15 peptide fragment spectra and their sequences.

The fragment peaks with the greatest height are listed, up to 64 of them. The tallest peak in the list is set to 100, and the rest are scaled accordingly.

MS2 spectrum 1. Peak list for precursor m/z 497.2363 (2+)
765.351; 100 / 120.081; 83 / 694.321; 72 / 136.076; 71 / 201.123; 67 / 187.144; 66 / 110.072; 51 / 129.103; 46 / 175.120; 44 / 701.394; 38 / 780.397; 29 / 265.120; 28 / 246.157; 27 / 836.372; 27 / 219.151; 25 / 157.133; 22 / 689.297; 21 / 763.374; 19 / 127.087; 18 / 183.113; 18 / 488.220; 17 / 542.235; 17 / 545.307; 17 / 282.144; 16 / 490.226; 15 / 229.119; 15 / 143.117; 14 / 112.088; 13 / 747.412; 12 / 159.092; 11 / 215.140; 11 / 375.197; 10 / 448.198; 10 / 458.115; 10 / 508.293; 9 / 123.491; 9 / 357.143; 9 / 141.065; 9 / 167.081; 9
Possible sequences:
1. EVAGFDEAR, 99%
Mods: none
Calculated monoisotopic mass: 992.4563 Da
Matched intensity: 42%
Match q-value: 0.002
Measured neutral mass: 992.458 Da
Matched peaks: 112.09 -> Imm-R-NH3; 120.08 -> Imm-F; 175.12 -> y1; 201.12 -> a2; 229.12 -> b2; 246.16 -> y2; 282.14 -> b3-H2O; 375.20 -> y3; 490.23 -> y4; 694.32 -> y6; 765.35 -> y7

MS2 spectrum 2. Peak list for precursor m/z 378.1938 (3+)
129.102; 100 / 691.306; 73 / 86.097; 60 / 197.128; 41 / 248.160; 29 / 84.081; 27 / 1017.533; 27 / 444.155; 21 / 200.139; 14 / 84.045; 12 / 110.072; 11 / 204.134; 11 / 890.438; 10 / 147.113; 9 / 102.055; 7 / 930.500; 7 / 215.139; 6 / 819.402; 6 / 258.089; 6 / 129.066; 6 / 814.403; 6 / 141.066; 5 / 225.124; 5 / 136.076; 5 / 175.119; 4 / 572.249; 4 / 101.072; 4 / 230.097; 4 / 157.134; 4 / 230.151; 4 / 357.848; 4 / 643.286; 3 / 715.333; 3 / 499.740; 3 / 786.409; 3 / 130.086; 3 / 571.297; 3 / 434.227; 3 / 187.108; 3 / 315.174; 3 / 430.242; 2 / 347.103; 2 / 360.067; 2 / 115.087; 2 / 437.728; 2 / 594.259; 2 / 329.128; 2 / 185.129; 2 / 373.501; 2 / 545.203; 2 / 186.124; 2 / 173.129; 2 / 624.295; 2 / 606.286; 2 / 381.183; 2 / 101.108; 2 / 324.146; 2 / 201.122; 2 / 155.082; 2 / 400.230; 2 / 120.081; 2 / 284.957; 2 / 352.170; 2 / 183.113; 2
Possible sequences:
1. ELAKPC[+57.0215]ADTK, 99%
Mods: carbamidomethylation on C6
Calculated monoisotopic mass: 1131.5594 Da
Matched intensity: 64%
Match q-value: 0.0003
Species: Pseudomonas aeruginosa
Measured neutral mass: 1131.560 Da
Matched peaks: 84.05 -> Imm-E-H2O; 84.08 -> Imm-K-NH3; 86.10 -> Imm-L/I; 101.11 -> Imm-K; 102.06 -> a1; 129.10 -> y1-H2O; 130.09 -> y1-NH3; 147.11 -> y1; 215.14 -> a2; 225.12 -> b2-H2O; 230.15 -> y2-H2O; 248.16 -> y2; 329.13 -> internal-PC[+57.0215]A; 347.10 -> internal-C[+57.0215]AD; 434.23 -> y4; 444.16 -> internal-PC[+57.0215]AD; 545.20 -> internal-PC[+57.0215]ADT; 594.26 -> y5; 691.31 -> y6; 819.40 -> y7; 890.44 -> y8

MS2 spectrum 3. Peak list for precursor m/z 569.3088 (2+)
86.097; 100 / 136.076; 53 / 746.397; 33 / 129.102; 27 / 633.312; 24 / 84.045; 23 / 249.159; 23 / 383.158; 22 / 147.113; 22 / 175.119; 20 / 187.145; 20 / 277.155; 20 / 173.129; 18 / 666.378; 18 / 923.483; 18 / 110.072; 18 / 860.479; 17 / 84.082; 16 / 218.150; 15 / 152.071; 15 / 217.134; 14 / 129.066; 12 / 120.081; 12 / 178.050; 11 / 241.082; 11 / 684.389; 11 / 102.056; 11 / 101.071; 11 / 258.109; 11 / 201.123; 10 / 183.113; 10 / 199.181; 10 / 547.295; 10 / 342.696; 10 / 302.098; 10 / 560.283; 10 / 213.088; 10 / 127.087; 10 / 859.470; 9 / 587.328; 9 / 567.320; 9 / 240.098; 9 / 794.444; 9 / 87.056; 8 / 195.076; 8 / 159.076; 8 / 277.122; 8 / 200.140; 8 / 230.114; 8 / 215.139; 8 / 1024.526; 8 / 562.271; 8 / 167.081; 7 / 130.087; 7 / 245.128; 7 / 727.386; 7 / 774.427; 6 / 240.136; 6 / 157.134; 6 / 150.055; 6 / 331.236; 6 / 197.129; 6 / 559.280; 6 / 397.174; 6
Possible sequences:
1. LTEQVTATFK, 99%
Mods: none
Calculated monoisotopic mass: 1136.6077 Da
Matched intensity: 38%
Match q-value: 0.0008
Measured neutral mass: 1136.603 Da
Matched peaks: 84.05 -> Imm-E-H2O; 84.08 -> Imm-K-NH3; 86.10 -> Imm-L/I; 101.07 -> Imm-Q; 102.06 -> Imm-E; 120.08 -> Imm-F; 129.10 -> y1-H2O; 130.09 -> y1-NH3; 147.11 -> y1; 187.15 -> a2; 197.13 -> b2-H2O; 215.14 -> b2; 277.16 -> y2-NH3; 567.32 -> y5; 666.38 -> y6; 794.44 -> y7; 923.48 -> y8; 1024.53 -> y9

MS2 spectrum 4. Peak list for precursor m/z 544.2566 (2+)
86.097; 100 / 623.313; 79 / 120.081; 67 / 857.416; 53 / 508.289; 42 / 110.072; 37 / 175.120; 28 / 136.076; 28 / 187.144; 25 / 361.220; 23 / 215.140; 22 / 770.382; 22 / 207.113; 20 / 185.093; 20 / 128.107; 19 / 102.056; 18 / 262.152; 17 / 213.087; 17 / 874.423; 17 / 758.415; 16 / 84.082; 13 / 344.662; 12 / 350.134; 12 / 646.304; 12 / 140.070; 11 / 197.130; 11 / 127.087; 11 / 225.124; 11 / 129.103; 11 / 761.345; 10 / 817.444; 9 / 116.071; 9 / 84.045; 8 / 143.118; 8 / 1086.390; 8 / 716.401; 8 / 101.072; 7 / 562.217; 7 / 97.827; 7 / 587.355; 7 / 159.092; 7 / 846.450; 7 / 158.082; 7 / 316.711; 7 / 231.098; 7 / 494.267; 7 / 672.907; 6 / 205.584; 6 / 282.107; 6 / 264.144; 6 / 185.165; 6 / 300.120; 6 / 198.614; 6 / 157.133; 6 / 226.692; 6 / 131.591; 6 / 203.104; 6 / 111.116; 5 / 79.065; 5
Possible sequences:
1. ETSFDFVSR, 99%
Mods: none
Calculated monoisotopic mass: 1086.4982 Da
Matched intensity: 42%
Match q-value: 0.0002
Measured neutral mass: 1086.499 Da
Matched peaks: 84.05 -> Imm-E-H2O; 102.06 -> a1; 120.08 -> Imm-F; 175.12 -> y1; 203.10 -> a2; 213.09 -> b2-H2O; 231.10 -> b2; 262.15 -> y2; 300.12 -> b3-H2O; 350.13 -> internal-SFD; 361.22 -> y3; 508.29 -> y4; 562.22 -> b5-H2O; 623.31 -> y5; 770.38 -> y6; 857.42 -> y7

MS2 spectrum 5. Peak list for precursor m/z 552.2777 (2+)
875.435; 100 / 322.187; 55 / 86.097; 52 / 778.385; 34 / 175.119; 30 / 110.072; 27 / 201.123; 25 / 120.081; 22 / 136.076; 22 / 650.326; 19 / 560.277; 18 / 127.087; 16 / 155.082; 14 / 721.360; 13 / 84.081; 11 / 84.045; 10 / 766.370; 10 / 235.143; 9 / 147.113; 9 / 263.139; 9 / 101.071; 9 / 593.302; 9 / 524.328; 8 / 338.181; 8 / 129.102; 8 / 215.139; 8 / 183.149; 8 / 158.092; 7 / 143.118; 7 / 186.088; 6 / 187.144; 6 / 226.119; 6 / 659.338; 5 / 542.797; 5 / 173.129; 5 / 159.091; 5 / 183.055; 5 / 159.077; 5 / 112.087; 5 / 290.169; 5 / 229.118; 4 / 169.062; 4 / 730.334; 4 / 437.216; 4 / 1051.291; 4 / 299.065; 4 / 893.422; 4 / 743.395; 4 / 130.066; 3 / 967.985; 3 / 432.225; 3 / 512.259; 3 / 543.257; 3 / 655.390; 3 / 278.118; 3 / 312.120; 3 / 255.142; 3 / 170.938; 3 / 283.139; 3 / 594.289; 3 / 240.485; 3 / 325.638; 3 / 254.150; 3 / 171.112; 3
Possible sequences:
1. DLPGAGPGTYR, 99%
Mods: none
Calculated monoisotopic mass: 1102.5407 Da
Matched intensity: 55%
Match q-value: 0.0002
Measured neutral mass: 1102.541 Da
Matched peaks: 86.10 -> Imm-L/I; 112.09 -> Imm-R-NH3; 127.09 -> internal-PG-CO; 136.08 -> Imm-Y; 155.08 -> internal-PG; 158.09 -> y1-NH3; 159.08 -> internal-GT; 175.12 -> y1; 186.09 -> internal-GAG; 201.12 -> a2; 226.12 -> internal-PGA; 229.12 -> b2; 283.14 -> internal-PGAG; 338.18 -> y2; 437.22 -> internal-PGAGPG; 593.30 -> y5; 650.33 -> y6; 721.36 -> y7; 766.37 -> b9; 778.39 -> y8; 875.44 -> y9

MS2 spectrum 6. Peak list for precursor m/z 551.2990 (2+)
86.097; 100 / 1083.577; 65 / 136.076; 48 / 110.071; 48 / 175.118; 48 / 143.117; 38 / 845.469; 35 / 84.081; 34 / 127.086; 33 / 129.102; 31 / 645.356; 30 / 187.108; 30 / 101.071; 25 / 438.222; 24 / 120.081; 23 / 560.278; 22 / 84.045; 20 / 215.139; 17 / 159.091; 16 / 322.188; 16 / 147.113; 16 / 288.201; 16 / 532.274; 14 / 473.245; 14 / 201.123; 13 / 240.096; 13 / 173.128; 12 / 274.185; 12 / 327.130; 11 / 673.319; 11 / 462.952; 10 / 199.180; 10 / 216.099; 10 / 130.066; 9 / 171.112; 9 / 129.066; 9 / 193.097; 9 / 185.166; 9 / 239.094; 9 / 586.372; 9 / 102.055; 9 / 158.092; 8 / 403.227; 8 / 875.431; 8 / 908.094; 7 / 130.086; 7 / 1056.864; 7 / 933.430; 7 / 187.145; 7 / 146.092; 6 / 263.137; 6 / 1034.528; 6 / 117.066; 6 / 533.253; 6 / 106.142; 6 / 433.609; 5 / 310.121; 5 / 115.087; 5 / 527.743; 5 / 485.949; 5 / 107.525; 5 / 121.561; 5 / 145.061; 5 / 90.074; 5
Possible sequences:
1. QQSIIEEVR, 99%
Mods: none
Calculated monoisotopic mass: 1100.5826 Da
Matched intensity: 31%
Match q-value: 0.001
Species: Pseudomonas aeruginosa
Measured neutral mass: 1100.583 Da
Matched peaks: 84.05 -> Imm-E-H2O; 86.10 -> Imm-L/I; 101.07 -> a1; 102.06 -> Imm-E; 158.09 -> y1-NH3; 175.12 -> y1; 240.10 -> b2-NH3; 274.19 -> y2; 327.13 -> b3-NH3; 403.23 -> y3; 532.27 -> y4; 645.36 -> y5; 845.47 -> y7

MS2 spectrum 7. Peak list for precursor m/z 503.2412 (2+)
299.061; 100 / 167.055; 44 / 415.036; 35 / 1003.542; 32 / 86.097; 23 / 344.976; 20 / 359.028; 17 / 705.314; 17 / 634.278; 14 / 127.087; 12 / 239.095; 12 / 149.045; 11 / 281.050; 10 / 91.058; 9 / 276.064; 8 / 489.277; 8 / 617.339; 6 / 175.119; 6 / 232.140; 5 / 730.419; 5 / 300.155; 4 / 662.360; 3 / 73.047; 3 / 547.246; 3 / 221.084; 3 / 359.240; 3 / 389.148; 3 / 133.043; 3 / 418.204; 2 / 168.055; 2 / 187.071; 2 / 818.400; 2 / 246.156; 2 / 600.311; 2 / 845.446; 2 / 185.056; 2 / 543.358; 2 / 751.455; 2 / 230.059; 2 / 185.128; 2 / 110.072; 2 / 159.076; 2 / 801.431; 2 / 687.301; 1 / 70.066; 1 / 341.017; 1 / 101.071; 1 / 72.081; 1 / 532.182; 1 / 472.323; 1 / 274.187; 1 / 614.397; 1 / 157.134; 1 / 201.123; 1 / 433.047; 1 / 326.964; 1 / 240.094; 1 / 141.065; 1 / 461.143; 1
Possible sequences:
1. C[+57.0215]DLQGTGVR, 90%
Mods: carbamidomethylation on C1
Calculated monoisotopic mass: 1004.4709 Da
Matched intensity: 15%
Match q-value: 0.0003
Measured neutral mass: 1004.468 Da
Matched peaks: 72.08 -> Imm-V; 86.10 -> Imm-L/I; 101.07 -> Imm-Q; 133.04 -> a1; 175.12 -> y1; 274.19 -> y2; 276.06 -> b2; 389.15 -> b3; 489.28 -> y5; 600.31 -> y6-NH3; 617.34 -> y6; 730.42 -> y7; 845.45 -> y8

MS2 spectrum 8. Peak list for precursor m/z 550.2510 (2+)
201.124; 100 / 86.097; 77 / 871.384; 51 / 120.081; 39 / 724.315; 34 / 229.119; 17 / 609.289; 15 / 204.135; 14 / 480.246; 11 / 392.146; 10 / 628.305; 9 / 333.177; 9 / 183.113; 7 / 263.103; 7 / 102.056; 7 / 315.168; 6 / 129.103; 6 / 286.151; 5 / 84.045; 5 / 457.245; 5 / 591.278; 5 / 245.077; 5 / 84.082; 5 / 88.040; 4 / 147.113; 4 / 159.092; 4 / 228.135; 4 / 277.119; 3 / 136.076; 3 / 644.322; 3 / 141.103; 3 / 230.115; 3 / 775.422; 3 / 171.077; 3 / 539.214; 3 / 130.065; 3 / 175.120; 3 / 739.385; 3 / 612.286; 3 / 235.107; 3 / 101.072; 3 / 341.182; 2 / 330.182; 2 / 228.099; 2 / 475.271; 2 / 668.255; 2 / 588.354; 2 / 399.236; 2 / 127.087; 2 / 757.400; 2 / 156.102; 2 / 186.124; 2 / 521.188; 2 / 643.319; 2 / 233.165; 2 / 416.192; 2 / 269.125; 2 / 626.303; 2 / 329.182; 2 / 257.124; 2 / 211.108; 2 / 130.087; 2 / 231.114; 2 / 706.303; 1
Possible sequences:
1. DLFDEFEGK, 99%
Mods: none
Calculated monoisotopic mass: 1098.4870 Da
Matched intensity: 81%
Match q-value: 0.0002
Measured neutral mass: 1098.487 Da
Matched peaks: 84.05 -> Imm-E-H2O; 84.08 -> Imm-K-NH3; 86.10 -> Imm-L/I; 88.04 -> a1; 102.06 -> Imm-E; 120.08 -> Imm-F; 129.10 -> y1-H2O; 130.09 -> y1-NH3; 147.11 -> y1; 186.12 -> y2-H2O; 201.12 -> a2; 204.14 -> y2; 211.11 -> b2-H2O; 229.12 -> b2; 235.11 -> internal-FD-CO; 245.08 -> internal-DE; 263.10 -> internal-FD; 277.12 -> internal-EF; 315.17 -> y3-H2O; 333.18 -> y3; 392.15 -> internal-FDE; 480.25 -> y4; 521.19 -> internal-DEFE; 539.21 -> internal-FDEF; 591.28 -> y5-H2O; 609.29 -> y5; 706.30 -> y6-H2O; 724.32 -> y6; 871.38 -> y7

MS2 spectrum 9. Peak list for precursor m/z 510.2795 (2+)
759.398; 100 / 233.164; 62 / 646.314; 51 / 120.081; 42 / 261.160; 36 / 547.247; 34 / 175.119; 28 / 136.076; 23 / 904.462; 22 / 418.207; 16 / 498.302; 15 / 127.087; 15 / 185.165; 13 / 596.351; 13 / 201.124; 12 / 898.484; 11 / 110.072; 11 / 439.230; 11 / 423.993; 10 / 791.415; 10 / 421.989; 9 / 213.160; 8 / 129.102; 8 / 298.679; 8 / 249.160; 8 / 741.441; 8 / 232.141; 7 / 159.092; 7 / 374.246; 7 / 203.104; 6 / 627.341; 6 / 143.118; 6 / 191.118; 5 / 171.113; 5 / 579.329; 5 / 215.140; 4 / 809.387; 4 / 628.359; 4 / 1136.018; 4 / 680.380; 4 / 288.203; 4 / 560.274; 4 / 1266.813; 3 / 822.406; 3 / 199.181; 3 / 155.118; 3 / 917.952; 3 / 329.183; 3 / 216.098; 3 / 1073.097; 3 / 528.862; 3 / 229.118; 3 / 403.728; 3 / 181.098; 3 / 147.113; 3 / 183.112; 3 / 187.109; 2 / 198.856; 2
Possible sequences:
1. FILVEGEGR, 99%
Mods: none
Calculated monoisotopic mass: 1018.5447 Da
Matched intensity: 59%
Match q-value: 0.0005
Measured neutral mass: 1018.544 Da
Matched peaks: 120.08 -> Imm-F; 175.12 -> y1; 185.17 -> internal-LV-CO; 201.12 -> internal-VE-CO; 213.16 -> internal-LV; 229.12 -> internal-VE; 232.14 -> y2; 233.16 -> a2; 261.16 -> b2; 374.25 -> b3; 418.21 -> y4; 547.25 -> y5; 646.31 -> y6; 759.40 -> y7

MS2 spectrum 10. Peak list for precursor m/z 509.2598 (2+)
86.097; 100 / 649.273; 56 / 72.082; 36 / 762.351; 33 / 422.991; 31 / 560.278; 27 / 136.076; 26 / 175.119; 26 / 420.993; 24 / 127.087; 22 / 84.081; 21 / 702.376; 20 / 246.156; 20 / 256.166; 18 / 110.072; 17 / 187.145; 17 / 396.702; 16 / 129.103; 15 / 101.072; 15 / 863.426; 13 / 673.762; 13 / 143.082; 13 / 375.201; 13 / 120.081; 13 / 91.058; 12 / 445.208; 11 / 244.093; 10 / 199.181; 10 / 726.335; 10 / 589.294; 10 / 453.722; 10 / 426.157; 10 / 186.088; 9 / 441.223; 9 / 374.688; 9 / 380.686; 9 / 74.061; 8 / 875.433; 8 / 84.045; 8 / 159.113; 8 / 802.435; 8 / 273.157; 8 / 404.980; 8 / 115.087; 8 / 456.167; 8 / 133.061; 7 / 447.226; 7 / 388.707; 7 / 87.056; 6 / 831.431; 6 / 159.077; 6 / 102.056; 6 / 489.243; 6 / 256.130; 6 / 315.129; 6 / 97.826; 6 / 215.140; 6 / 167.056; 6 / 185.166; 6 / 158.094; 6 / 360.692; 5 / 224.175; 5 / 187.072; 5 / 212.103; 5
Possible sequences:
1. AALLC[+57.0215]NEAR, 99%
Mods: carbamidomethylation on C5
Calculated monoisotopic mass: 1016.5073 Da
Matched intensity: 37%
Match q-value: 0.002
Measured neutral mass: 1016.505 Da
Matched peaks: 84.05 -> Imm-E-H2O; 86.10 -> Imm-L/I; 87.06 -> Imm-N; 102.06 -> Imm-E; 115.09 -> a2; 143.08 -> b2; 158.09 -> y1-NH3; 175.12 -> y1; 246.16 -> y2; 256.17 -> b3; 315.13 -> internal-NEA; 375.20 -> y3; 489.24 -> y4; 649.27 -> y5; 762.35 -> y6; 875.43 -> y7

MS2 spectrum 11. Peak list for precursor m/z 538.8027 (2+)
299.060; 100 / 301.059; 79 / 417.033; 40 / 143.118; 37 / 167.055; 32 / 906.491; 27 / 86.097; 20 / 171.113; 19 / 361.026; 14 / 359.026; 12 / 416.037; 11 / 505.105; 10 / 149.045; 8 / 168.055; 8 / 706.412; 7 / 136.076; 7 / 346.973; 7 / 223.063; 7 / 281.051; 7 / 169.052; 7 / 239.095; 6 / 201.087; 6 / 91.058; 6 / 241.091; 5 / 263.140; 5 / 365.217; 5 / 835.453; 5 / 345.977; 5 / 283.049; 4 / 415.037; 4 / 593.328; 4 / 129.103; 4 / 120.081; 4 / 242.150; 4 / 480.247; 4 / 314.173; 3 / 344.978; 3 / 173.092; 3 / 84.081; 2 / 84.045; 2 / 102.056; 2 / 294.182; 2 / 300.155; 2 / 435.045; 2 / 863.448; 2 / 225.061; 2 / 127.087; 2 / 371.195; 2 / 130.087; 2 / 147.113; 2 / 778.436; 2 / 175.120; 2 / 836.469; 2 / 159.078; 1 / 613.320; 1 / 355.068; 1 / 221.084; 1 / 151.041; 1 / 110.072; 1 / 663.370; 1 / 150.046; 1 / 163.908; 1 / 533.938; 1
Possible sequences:
1. AVAELLDAFK, 99%
Mods: none
Calculated monoisotopic mass: 1075.5914 Da
Matched intensity: 28%
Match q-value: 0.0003
Species: Pseudomonas aeruginosa
Measured neutral mass: 1075.591 Da
Matched peaks: 84.05 -> Imm-E-H2O; 84.08 -> Imm-K-NH3; 86.10 -> Imm-L/I; 102.06 -> Imm-E; 120.08 -> Imm-F; 129.10 -> y1-H2O; 130.09 -> y1-NH3; 143.12 -> a2; 147.11 -> y1; 171.11 -> b2; 242.15 -> b3; 294.18 -> y2; 300.16 -> internal-VAE; 314.17 -> internal-AEL; 365.22 -> y3; 371.20 -> b4; 480.25 -> y4; 593.33 -> y5; 706.41 -> y6; 835.45 -> y7; 906.49 -> y8

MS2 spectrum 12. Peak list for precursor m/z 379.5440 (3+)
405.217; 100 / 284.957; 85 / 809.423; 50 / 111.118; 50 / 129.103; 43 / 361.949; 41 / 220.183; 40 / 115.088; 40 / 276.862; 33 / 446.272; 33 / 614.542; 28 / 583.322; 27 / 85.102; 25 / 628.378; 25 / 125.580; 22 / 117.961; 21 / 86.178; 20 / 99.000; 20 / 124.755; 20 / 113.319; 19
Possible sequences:
1. AAGKPEHGTIR, 90%
Mods: none
Calculated monoisotopic mass: 1135.6098 Da
Matched intensity: 34%
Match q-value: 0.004
Measured neutral mass: 1135.610 Da
Matched peaks: 115.09 -> a2; 405.22 -> y7^2+; 446.27 -> y4; 583.32 -> y5; 809.42 -> y7

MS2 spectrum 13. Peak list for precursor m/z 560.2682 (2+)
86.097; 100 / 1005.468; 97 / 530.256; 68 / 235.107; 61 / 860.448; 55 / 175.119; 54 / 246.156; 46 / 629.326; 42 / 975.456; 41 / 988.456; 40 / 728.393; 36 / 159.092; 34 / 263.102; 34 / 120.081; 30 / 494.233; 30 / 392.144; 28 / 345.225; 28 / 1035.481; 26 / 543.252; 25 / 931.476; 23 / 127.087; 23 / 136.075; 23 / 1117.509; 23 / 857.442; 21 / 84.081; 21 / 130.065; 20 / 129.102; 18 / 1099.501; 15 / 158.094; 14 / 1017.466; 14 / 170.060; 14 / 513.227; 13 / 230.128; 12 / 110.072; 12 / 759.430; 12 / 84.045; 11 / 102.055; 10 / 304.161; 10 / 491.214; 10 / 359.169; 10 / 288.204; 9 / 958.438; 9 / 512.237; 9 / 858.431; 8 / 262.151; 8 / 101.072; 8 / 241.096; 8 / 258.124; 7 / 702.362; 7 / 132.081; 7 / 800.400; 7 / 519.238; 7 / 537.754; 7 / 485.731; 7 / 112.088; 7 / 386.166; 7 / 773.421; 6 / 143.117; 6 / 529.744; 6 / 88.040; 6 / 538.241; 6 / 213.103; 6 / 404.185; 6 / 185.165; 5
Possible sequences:
1. DFEVVPEER, 99%
Mods: none
Calculated monoisotopic mass: 1118.5244 Da
Matched intensity: 33%
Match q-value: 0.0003
Species: Pseudomonas aeruginosa
Measured neutral mass: 1118.522 Da
Matched peaks: 84.05 -> Imm-E-H2O; 88.04 -> a1; 102.06 -> Imm-E; 112.09 -> Imm-R-NH3; 120.08 -> Imm-F; 158.09 -> y1-NH3; 175.12 -> y1; 235.11 -> a2; 263.10 -> b2; 304.16 -> y2; 392.14 -> b3; 491.21 -> b4; 513.23 -> y4-NH3; 530.26 -> y4; 629.33 -> y5; 728.39 -> y6; 857.44 -> y7

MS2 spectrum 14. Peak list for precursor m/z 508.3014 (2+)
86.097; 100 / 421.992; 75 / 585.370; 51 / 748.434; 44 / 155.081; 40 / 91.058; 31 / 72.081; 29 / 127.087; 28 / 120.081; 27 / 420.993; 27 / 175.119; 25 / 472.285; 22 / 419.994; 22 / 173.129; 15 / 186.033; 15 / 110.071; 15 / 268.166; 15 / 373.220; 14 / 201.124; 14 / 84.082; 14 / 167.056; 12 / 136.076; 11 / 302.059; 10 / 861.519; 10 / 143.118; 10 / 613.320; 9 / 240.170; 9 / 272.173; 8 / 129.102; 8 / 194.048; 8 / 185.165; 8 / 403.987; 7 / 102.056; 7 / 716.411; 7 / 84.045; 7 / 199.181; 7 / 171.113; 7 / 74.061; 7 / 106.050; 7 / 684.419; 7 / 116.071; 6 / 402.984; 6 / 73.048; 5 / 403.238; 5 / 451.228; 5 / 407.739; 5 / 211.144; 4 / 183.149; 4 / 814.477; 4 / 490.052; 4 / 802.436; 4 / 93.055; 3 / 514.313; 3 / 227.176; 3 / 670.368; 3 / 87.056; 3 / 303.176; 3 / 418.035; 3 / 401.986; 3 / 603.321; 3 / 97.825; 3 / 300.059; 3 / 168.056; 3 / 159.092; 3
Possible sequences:
1. GPLYLVPTR, 99%
Mods: none
Calculated monoisotopic mass: 1014.5862 Da
Matched intensity: 47%
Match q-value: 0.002
Measured neutral mass: 1014.588 Da
Matched peaks: 72.08 -> Imm-V; 74.06 -> Imm-T; 86.10 -> Imm-L/I; 127.09 -> a2; 136.08 -> Imm-Y; 155.08 -> b2; 175.12 -> y1; 183.15 -> internal-PL-CO; 211.14 -> internal-PL; 240.17 -> a3; 268.17 -> b3; 373.22 -> y3; 472.29 -> y4; 585.37 -> y5; 748.43 -> y6; 861.52 -> y7

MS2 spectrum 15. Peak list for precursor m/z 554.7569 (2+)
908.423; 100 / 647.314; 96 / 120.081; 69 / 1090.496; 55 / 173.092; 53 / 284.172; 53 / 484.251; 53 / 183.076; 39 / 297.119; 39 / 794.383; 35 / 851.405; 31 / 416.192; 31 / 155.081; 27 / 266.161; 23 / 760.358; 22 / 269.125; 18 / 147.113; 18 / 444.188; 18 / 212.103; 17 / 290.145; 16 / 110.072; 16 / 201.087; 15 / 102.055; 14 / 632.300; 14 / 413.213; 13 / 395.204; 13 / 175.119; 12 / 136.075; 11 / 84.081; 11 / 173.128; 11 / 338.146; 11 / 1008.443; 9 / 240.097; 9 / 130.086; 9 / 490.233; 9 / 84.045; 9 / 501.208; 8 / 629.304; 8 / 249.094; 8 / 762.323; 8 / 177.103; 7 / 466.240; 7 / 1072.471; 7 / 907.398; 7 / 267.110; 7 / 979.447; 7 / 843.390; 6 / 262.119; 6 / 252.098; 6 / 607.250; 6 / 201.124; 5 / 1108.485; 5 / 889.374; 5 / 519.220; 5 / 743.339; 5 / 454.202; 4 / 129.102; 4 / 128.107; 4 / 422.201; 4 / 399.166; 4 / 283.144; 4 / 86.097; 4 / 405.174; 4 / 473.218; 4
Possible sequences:
1. EAGGFYAEHK, 99%
Mods: none
Calculated monoisotopic mass: 1107.4985 Da
Matched intensity: 70%
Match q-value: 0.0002
Species: Pseudomonas aeruginosa
Measured neutral mass: 1107.499 Da
Matched peaks: 84.05 -> Imm-E-H2O; 84.08 -> Imm-K-NH3; 102.06 -> a1; 110.07 -> Imm-H; 120.08 -> Imm-F; 129.10 -> y1-H2O; 130.09 -> y1-NH3; 136.08 -> Imm-Y; 147.11 -> y1; 173.09 -> a2; 183.08 -> b2-H2O; 201.09 -> b2; 240.10 -> b3-H2O; 262.12 -> internal-GGF; 266.16 -> y2-H2O; 267.11 -> internal-EH; 284.17 -> y2; 297.12 -> b4-H2O; 338.15 -> internal-AEH; 395.20 -> y3-H2O; 413.21 -> y3; 444.19 -> b5-H2O; 466.24 -> y4-H2O; 484.25 -> y4; 490.23 -> y9^2+; 501.21 -> internal-YAEH; 607.25 -> b6-H2O; 629.30 -> y5-H2O; 647.31 -> y5; 794.38 -> y6; 851.41 -> y7; 908.42 -> y8

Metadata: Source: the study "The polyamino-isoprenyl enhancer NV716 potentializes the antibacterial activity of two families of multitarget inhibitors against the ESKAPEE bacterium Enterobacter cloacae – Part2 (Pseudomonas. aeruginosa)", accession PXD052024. Sample organism: Pseudomonas aeruginosa BWHPSA046. Lysate (1 mg/mL) incubated with CyC32yne 200 µM or DMSO overnight; click reaction with desthiobiotin-PEG3-azide; acetone precipitation; streptavidin enrichment; in-gel trypsin digestion; nanoLC-MS/MS on Q Exactive Plus (HCD). The peptides come from proteins digested with trypsin. The peptides were measured on Q Exactive Plus. Peaks come from MaxQuant's processed lists, in which most multiply charged fragments are given as 1+.